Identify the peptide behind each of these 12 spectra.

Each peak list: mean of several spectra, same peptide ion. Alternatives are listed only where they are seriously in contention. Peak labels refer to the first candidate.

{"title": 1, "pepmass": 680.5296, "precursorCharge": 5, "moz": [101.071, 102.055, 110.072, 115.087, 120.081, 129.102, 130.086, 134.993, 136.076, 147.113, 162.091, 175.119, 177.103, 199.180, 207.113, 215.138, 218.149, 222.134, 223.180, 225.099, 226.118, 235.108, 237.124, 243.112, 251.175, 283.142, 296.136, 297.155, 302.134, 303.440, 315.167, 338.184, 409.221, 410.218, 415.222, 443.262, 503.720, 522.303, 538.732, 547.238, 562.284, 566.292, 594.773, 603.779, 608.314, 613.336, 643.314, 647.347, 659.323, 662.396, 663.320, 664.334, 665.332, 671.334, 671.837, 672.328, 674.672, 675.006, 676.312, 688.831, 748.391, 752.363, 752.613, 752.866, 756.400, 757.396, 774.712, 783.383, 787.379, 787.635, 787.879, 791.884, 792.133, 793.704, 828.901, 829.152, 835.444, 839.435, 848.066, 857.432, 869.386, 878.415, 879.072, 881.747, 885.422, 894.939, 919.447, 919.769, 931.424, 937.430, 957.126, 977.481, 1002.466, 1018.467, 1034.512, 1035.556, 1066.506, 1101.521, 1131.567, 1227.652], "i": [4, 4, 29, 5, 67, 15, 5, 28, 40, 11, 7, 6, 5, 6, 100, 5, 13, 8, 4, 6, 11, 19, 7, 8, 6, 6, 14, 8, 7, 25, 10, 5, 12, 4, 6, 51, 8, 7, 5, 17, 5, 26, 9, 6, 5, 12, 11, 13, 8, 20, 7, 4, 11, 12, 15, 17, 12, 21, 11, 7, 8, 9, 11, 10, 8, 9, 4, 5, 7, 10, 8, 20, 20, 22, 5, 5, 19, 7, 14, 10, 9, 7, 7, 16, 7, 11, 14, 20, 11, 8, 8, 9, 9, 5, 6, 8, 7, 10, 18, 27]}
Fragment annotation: 147.113: y1; 218.149: y2; 443.262: y4; 222.134: y4^2+; 647.347: y6; 748.391: y7; 977.481: y10; 1034.512: y11; 1131.567: y12; 566.292: y12^2+; 774.712: y21^3+; 793.704: y22^3+; 848.066: y23^3+; 881.747: y24^3+; 919.447: y25^3+; 957.126: y26^3+; 235.108: b2; 643.314: b6; 756.400: b7; 857.432: b8; 937.430: b16^2+; 1018.467: b28^3+; 129.102: y1-H2O; 130.086: y1-NH3; 839.435: b8-H2O; 1002.466: b9-H2O; 207.113: a2; 215.138: internal-LT; 225.099: internal-SH; 226.118: internal-PQ; 283.142: internal-PGGA; 296.136: internal-ASH; 297.155: internal-PQA; 338.184: internal-SHL; 409.221: internal-ASHL; 101.071: immonium Q; 102.055: immonium E; 110.072: immonium H; 120.081: immonium F; 136.076: immonium Y; 410.218: internal-ASHL isotope; 919.769: y25^3+ isotope
ID: SFASHLLTYGGEYYRQEQHPGGATTGFPQAK (near certain, 99%)
PTMs: none
Intensity explained: 53%

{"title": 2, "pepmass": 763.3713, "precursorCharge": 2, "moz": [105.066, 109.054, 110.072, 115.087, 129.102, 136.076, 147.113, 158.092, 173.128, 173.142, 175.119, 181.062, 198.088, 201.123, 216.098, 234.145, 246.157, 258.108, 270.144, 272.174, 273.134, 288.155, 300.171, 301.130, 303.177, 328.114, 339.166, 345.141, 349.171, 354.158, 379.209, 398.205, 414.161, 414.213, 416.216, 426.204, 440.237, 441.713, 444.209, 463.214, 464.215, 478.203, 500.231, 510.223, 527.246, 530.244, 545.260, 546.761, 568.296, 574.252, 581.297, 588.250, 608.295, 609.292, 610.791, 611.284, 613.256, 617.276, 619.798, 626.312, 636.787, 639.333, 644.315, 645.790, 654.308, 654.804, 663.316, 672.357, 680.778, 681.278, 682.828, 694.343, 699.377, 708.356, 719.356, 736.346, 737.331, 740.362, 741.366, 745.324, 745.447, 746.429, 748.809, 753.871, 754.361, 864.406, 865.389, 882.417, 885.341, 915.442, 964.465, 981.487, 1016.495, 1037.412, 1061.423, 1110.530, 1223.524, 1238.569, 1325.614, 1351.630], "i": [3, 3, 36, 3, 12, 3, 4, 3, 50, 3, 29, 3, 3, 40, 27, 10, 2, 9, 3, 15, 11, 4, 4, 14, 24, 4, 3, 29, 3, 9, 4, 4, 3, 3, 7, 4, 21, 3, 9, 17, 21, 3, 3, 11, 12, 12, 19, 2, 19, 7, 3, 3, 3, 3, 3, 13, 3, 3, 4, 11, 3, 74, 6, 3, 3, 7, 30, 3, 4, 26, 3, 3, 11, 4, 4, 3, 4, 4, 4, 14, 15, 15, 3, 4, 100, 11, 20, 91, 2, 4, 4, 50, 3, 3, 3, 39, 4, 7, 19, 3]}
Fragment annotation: 175.119: y1; 303.177: y2; 440.237: y3; 568.296: y4; 639.333: y5; 754.361: y6; 882.417: y7; 441.713: y7^2+; 981.487: y8; 1110.530: y9; 619.798: y10^2+; 1325.614: y11; 663.316: y11^2+; 201.123: b2; 288.155: b3; 416.216: b4; 545.260: b5; 1351.630: b12; 158.092: y1-NH3; 737.331: y6-NH3; 865.389: y7-NH3; 964.465: y8-NH3; 546.761: y9-H2O^2+; 610.791: y10-H2O^2+; 611.284: y10-NH3^2+; 654.308: y11-H2O^2+; 654.804: y11-NH3^2+; 270.144: b3-H2O; 398.205: b4-H2O; 527.246: b5-H2O; 626.312: b6-H2O; 173.128: a2; 198.088: internal-SQ-H2O; 216.098: internal-SQ; 258.108: internal-QE; 345.141: internal-SQE; 444.209: internal-SQEV; 110.072: immonium H
ID: SLSQEVQN[Deamidated]AQHQR (near certain, 99%)
PTMs: deamidation on N8
Intensity explained: 68%
Protein match: Cell division protein ZapB (zapB, P0AF36)
Species: Escherichia coli

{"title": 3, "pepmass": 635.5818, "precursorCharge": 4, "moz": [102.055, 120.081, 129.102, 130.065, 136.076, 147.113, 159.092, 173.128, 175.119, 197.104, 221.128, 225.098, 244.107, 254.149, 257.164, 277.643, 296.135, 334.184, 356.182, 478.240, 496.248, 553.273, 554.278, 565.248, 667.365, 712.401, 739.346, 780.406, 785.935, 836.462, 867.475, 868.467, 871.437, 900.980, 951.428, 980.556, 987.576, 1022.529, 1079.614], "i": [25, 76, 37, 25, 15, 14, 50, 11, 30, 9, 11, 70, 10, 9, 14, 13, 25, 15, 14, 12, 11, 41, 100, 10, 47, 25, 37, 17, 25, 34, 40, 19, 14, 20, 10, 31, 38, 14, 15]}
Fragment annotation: 175.119: y1; 554.278: y4; 277.643: y4^2+; 667.365: y5; 334.184: y5^2+; 867.475: y7; 980.556: y8; 1079.614: y9; 712.401: y12^2+; 785.935: y13^2+; 836.462: y14^2+; 900.980: y15^2+; 1022.529: y17^2+; 225.098: b2; 296.135: b3; 496.248: b5; 553.273: b6; 739.346: b7; 478.240: b5-H2O; 951.428: b9-H2O; 871.437: b16-H2O^2+; 197.104: a2; 244.107: internal-GW; 102.055: immonium E; 120.081: immonium F; 159.092: immonium W; 868.467: y7 isotope
ID: SHASLGWETFTDKVISLINQHR (near certain, 99%)
PTMs: none
Intensity explained: 79%
Protein match: Uracil-DNA glycosylase (ung, P12295)
Species: Escherichia coli

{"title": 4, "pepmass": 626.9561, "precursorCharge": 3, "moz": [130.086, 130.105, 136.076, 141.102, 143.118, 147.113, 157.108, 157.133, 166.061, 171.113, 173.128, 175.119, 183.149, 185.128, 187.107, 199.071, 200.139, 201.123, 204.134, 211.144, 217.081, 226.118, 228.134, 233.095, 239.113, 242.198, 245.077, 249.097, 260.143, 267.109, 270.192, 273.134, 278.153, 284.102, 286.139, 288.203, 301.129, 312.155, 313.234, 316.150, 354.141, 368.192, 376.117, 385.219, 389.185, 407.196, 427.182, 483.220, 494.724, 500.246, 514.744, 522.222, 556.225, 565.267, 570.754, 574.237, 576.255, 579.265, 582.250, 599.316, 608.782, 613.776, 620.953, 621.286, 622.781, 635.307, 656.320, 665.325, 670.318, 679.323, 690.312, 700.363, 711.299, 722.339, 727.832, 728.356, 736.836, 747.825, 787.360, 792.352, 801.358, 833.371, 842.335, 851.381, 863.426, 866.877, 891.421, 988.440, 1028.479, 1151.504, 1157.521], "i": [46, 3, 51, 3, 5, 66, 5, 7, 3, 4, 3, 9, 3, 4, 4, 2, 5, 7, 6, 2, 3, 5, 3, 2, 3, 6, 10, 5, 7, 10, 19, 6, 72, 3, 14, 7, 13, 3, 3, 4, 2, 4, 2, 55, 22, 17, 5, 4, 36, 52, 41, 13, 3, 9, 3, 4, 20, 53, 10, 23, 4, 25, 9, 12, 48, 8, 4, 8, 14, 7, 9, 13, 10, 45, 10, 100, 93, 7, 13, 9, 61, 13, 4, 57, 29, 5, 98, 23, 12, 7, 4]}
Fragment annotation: 147.113: y1; 278.153: y2; 407.196: y3; 522.222: y4; 635.307: y5; 722.339: y6; 851.381: y7; 988.440: y8; 494.724: y8^2+; 1151.504: y9; 576.255: y9^2+; 690.312: y11^2+; 747.825: y12^2+; 270.192: b2; 385.219: b3; 500.246: b4; 599.316: b5; 728.356: b6; 891.421: b7; 1028.479: b8; 514.744: b8^2+; 1157.521: b9; 579.265: b9^2+; 622.781: b10^2+; 679.323: b11^2+; 736.836: b12^2+; 801.358: b13^2+; 866.877: b14^2+; 130.086: y1-NH3; 260.143: y2-H2O; 389.185: y3-H2O; 833.371: y7-H2O; 368.192: b3-NH3; 483.220: b4-NH3; 570.754: b9-NH3^2+; 613.776: b10-H2O^2+; 670.318: b11-H2O^2+; 727.832: b12-H2O^2+; 792.352: b13-H2O^2+; 242.198: a2; 700.363: a6; 863.426: a7; 620.953: p-H2O^3+; 621.286: p-NH3^3+; 173.128: internal-SI-CO; 199.071: internal-ES-H2O; 201.123: internal-SI; 217.081: internal-ES; 239.113: internal-HE-CO; 245.077: internal-DE; 249.097: internal-HE-H2O; 267.109: internal-HE; 273.134: internal-YH-CO; 301.129: internal-YH; 316.150: internal-SID; 354.141: internal-HES; 376.117: internal-DEM; 136.076: immonium Y
ID: RLN[Deamidated]DVEYHESIDEMK (near certain, 99%)
PTMs: deamidation on N3
Intensity explained: 89%
Protein match: Bacterioferritin (bfr, P0ABD3)
Species: Escherichia coli

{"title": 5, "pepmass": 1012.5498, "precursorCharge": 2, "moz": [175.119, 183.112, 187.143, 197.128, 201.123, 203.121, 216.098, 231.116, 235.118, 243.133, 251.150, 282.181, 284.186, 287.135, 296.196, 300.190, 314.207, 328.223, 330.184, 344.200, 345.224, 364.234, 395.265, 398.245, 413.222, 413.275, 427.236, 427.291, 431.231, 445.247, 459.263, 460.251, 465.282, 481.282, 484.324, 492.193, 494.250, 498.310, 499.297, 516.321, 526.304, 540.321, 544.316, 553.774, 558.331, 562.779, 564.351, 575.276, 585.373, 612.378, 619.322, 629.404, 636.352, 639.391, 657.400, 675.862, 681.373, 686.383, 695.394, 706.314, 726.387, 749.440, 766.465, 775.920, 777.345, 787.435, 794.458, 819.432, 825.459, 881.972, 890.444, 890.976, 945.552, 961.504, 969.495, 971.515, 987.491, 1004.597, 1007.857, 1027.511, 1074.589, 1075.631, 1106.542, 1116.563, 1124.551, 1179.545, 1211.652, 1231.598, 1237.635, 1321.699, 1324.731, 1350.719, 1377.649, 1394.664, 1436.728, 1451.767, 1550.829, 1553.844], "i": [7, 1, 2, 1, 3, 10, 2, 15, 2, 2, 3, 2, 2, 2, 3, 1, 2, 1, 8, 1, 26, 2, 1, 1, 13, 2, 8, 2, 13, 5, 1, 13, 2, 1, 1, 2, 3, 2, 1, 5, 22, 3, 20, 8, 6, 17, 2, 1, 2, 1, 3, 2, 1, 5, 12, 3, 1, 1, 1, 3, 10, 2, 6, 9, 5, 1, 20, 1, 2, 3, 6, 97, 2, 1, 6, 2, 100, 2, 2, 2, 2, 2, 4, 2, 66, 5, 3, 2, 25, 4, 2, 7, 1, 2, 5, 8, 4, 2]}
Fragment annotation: 175.119: y1; 945.552: y8; 1074.589: y9; 1211.652: y10; 1324.731: y11; 1553.844: y13; 216.098: b2; 287.135: b3; 1237.635: b12; 619.322: b12^2+; 1550.829: b15; 775.920: b15^2+; 825.459: y14-NH3^2+
ID: SQAALTQLHEASVTLIWR (very likely, 90%)
PTMs: none
Intensity explained: 9%
Protein match: Mannosyl-3-phosphoglycerate phosphatase (yedP, P76329)
Species: Escherichia coli

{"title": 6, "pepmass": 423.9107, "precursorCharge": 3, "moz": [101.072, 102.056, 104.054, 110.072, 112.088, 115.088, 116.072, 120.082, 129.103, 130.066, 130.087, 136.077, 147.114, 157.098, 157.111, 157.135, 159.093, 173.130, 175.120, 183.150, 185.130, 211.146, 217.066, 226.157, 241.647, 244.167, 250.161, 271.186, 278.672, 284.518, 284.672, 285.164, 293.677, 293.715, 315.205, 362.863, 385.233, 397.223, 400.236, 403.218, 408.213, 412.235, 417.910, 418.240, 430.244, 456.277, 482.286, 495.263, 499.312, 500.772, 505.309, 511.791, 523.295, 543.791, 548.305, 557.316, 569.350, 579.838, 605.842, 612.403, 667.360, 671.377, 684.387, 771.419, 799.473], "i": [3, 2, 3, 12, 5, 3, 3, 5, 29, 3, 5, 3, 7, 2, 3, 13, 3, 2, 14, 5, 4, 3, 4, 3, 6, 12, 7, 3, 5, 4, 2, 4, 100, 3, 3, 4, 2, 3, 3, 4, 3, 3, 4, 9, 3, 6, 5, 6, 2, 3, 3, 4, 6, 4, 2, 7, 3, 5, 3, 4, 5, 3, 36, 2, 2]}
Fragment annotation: 175.120: y1; 499.312: y4; 250.161: y4^2+; 293.677: y5^2+; 500.772: y8^2+; 557.316: y9^2+; 456.277: b3; 684.387: b5; 771.419: b6; 548.305: b9^2+; 157.111: y1-H2O; 385.233: y3-NH3; 482.286: y4-NH3; 241.647: y4-NH3^2+; 284.672: y5-H2O^2+; 285.164: y5-NH3^2+; 667.360: b5-NH3; 417.910: p-H2O^3+; 418.240: p-NH3^3+; 412.235: internal-SPAR; 112.088: immonium R-NH3; 159.093: immonium W
ID: RLWIDSPARR (near certain, 99%)
PTMs: none
Intensity explained: 53%
Protein match: Glutathione S-transferase GstB (gstB, P0ACA7)
Species: Escherichia coli

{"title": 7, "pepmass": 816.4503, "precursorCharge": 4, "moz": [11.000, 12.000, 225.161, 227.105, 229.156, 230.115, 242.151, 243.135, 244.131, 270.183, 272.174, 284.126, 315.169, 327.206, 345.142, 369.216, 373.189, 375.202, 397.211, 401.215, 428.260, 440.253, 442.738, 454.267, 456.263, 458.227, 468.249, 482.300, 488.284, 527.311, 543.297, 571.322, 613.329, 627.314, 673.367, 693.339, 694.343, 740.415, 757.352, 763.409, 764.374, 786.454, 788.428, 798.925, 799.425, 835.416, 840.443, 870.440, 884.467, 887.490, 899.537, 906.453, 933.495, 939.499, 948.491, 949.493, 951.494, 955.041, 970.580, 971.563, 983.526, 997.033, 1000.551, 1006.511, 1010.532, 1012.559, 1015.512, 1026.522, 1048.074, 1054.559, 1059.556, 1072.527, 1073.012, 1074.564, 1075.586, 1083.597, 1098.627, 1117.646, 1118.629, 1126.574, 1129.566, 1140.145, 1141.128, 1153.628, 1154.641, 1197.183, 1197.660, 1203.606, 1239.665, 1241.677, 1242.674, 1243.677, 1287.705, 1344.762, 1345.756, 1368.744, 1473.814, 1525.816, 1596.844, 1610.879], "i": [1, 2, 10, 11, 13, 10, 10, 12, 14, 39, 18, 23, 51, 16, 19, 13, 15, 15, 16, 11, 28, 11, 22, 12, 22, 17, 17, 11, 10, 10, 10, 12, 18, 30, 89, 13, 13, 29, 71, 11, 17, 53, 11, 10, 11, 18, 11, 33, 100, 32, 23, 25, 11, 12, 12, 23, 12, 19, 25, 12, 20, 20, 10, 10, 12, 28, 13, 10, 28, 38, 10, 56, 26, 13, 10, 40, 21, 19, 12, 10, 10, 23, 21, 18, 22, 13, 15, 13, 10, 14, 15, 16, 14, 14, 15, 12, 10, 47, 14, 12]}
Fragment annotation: 375.202: y3; 488.284: y4; 673.367: y6; 786.454: y7; 899.537: y8; 970.580: y9; 1117.646: y10; 1345.756: y12; 1473.814: y13; 1610.879: y14; 955.041: y17^2+; 1012.559: y18^2+; 1048.074: y19^2+; 1083.597: y20^2+; 1140.145: y21^2+; 1368.744: y25^2+; 315.169: b3; 428.260: b4; 327.206: internal-NLV; 345.142: internal-SEQ; 458.227: internal-SEQL
ID: SLNLVSEQLLAAN[Deamidated]GLKHQDLFAILGQLAER (near certain, 99%)
PTMs: deamidation on N13
Intensity explained: 28%
Protein match: Metalloprotease TldD (tldD, P0AGG8)
Species: Escherichia coli

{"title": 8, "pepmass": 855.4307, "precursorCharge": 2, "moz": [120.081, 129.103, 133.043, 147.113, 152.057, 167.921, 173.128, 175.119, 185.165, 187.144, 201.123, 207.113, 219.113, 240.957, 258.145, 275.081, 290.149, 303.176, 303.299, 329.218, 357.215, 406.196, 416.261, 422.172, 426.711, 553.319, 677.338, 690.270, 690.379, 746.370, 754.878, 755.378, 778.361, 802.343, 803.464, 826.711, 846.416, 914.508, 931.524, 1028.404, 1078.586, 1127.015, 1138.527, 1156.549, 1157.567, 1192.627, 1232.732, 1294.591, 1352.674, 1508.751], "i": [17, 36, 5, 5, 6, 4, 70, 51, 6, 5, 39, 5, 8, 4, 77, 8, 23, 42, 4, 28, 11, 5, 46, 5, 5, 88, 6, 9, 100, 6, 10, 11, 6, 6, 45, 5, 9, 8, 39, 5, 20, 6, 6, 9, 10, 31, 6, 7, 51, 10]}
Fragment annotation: 175.119: y1; 303.176: y2; 416.261: y3; 553.319: y4; 690.379: y5; 803.464: y6; 931.524: y7; 1078.586: y8; 677.338: y10^2+; 755.378: y12^2+; 201.123: b2; 258.145: b3; 357.215: b4; 1294.591: b11; 914.508: y7-NH3; 173.128: a2; 329.218: a4; 846.416: p-H2O^2+; 120.081: immonium F; 133.043: immonium C(cam)
ID: SIGVC[Carbamidomethyl]N[Deamidated]FQIHHLQR (near certain, 99%)
PTMs: carbamidomethylation on C5 and deamidation on N6
Intensity explained: 70%
Protein match: Methylglyoxal reductase DkgA (dkgA, Q46857)
Species: Escherichia coli

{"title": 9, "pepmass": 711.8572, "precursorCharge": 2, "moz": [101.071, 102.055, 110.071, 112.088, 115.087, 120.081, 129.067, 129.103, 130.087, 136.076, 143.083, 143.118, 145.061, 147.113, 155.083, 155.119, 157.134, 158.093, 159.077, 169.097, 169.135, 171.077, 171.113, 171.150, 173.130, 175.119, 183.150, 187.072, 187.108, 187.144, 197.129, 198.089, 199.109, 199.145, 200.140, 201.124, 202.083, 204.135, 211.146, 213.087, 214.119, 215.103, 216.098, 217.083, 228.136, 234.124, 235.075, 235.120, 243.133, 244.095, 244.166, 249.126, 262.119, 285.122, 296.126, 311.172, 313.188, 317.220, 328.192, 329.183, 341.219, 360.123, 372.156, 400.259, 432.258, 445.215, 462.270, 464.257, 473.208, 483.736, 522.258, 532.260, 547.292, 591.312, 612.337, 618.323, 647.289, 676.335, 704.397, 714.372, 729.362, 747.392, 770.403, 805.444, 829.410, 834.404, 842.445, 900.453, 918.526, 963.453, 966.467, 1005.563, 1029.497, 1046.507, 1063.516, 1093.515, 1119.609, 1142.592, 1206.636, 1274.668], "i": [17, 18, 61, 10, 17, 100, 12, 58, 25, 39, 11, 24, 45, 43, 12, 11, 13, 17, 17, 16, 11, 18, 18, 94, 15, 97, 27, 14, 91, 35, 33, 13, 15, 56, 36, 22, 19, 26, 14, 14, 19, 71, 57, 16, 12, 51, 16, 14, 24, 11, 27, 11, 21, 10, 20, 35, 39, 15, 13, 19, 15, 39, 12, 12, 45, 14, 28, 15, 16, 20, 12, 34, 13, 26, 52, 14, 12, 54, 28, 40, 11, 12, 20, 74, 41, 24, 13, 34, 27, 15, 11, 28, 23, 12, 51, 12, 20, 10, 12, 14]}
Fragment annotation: 175.119: y1; 462.270: y4; 591.312: y5; 704.397: y6; 805.444: y7; 918.526: y8; 1005.563: y9; 145.061: b2; 216.098: b3; 158.093: y1-NH3; 198.089: b3-H2O; 285.122: b4-H2O; 102.055: immonium E; 112.088: immonium R-NH3
ID: SGASN[Deamidated]SLTLESSLR (near certain, 99%)
PTMs: deamidation on N5
Intensity explained: 18%
Protein match: 5'/3'-nucleotidase SurE (surE, P0A840)
Species: Escherichia coli

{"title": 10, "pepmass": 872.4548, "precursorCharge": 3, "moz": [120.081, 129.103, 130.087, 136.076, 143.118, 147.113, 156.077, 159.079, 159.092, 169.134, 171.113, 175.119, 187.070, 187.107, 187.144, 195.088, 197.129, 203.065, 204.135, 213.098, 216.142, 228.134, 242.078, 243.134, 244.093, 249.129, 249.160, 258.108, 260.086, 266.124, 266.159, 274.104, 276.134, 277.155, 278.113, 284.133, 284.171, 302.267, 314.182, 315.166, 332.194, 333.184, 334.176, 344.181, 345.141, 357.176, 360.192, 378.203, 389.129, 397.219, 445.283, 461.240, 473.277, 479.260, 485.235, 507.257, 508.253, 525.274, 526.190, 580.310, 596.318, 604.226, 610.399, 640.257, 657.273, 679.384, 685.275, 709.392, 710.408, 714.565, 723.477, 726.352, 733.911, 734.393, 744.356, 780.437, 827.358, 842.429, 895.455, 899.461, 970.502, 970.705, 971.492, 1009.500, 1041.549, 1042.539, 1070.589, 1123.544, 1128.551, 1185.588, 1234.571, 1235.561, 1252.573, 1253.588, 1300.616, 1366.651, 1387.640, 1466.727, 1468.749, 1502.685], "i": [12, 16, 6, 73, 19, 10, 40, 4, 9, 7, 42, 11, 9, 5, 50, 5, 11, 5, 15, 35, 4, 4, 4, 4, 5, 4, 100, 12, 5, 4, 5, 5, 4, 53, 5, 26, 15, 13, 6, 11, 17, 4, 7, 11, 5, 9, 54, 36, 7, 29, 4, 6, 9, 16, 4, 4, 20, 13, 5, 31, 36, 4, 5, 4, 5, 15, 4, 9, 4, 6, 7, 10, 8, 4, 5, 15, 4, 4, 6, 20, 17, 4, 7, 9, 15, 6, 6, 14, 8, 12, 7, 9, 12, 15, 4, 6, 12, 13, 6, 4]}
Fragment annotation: 156.077: y1; 213.098: y2; 284.133: y3; 397.219: y4; 525.274: y5; 596.318: y6; 709.392: y7; 780.437: y8; 895.455: y9; 1009.500: y10; 1253.588: y12; 1366.651: y13; 195.088: y2-H2O; 266.124: y3-H2O; 508.253: y5-NH3; 1235.561: y12-H2O; 344.181: internal-TIE; 360.192: internal-YIT-H2O; 378.203: internal-YIT; 136.076: immonium Y
ID: SGMLAVKGKYITIEN[Deamidated]NDALAQLAGH (very likely, 95%); SGMLAVKGKYITIENN[Deamidated]DALAQLAGH (long shot, 5%)
The fragments leave the site open.
PTMs: deamidation on N15
Intensity explained: 34%
Protein match: Fumarate and nitrate reduction regulatory protein (fnr, P0A9E5)
Species: Escherichia coli

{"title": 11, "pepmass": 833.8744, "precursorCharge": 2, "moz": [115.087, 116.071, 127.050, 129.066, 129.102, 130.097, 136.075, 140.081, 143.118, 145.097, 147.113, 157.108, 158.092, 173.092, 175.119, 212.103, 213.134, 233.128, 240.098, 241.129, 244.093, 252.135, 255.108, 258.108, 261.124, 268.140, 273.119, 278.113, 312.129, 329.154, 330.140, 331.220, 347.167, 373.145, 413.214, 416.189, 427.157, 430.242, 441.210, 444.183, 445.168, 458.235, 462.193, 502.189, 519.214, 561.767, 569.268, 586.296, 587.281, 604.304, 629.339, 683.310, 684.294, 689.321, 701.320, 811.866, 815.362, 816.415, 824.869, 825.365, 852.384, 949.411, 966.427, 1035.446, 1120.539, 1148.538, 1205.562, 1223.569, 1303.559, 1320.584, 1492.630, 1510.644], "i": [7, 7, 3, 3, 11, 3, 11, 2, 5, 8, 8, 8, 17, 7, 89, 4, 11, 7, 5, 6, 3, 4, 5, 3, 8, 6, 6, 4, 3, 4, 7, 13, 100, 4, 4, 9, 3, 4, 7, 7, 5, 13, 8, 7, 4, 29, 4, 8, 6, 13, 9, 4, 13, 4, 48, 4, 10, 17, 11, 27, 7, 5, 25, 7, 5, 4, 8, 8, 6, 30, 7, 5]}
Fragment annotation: 175.119: y1; 347.167: y3; 462.193: y4; 519.214: y5; 689.321: y7; 852.384: y8; 966.427: y9; 1510.644: y14; 458.235: b4; 586.296: b5; 701.320: b6; 815.362: b7; 1035.446: b9; 1148.538: b10; 1205.562: b11; 1320.584: b12; 1492.630: b14; 157.108: y1-H2O; 158.092: y1-NH3; 273.119: y2-NH3; 329.154: y3-H2O; 330.140: y3-NH3; 444.183: y4-H2O; 445.168: y4-NH3; 502.189: y5-NH3; 241.129: b2-NH3; 441.210: b4-NH3; 569.268: b5-NH3; 683.310: b6-H2O; 684.294: b6-NH3; 1303.559: b12-NH3; 430.242: a4; 1120.539: a10; 824.869: p-H2O^2+; 825.365: p-NH3^2+; 145.097: internal-TA-CO; 173.092: internal-TA; 240.098: internal-EQ-H2O; 244.093: internal-QN[Deamidated]; 258.108: internal-EQ; 278.113: internal-NY; 136.075: immonium Y
ID: RTAEQN[Deamidated]NYGIGN[Deamidated]GDR (near certain, 99%)
PTMs: deamidation on N6 and deamidation on N12
Intensity explained: 72%

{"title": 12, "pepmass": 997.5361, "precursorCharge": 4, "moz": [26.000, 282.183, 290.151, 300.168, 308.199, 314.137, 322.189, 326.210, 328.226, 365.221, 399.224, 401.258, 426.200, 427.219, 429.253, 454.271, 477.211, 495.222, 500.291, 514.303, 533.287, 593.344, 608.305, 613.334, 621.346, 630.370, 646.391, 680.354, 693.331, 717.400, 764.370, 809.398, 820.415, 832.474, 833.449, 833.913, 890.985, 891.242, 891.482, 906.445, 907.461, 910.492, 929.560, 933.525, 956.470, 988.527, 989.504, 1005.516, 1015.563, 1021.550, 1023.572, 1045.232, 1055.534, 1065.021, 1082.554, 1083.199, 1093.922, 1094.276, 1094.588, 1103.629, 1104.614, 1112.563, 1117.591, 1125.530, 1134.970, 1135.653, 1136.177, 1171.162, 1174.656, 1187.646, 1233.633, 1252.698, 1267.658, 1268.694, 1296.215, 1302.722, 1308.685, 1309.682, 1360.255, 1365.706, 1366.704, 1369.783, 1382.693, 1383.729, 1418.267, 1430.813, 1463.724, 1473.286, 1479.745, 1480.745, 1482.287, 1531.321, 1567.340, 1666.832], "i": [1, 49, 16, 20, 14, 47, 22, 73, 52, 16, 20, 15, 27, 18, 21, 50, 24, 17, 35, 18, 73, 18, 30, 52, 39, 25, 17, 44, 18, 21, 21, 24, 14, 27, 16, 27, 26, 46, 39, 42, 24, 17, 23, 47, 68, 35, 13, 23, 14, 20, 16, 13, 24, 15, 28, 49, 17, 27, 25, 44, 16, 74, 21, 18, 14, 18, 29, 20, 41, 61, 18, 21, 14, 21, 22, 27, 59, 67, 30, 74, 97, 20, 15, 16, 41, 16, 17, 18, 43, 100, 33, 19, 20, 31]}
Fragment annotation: 646.391: y6; 832.474: y7; 933.525: y8; 1103.629: y10; 1174.656: y11; 1302.722: y12; 1430.813: y13; 1135.653: y21^2+; 1171.162: y22^2+; 1252.698: y23^2+; 1296.215: y24^2+; 1360.255: y26^2+; 1531.321: y29^2+; 1093.922: y31^3+; 1117.591: y32^3+; 1187.646: y34^3+; 314.137: b3; 427.219: b4; 1473.286: y28-NH3^2+; 399.224: a4; 282.183: internal-PLA; 290.151: internal-AFA; 308.199: internal-PLP; 328.226: internal-TLL; 429.253: internal-PLAF; 500.291: internal-PLAFA
ID: SEPLPLAFAVQDGASYAGAILKDELKQAGITWSGTLLR (very likely, 90%)
PTMs: none
Intensity explained: 26%
Protein match: D-alanyl-D-alanine carboxypeptidase DacB (dacB, P24228)
Species: Escherichia coli

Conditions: The sample was obtained from Escherichia coli. The method of fragmentation was HCD.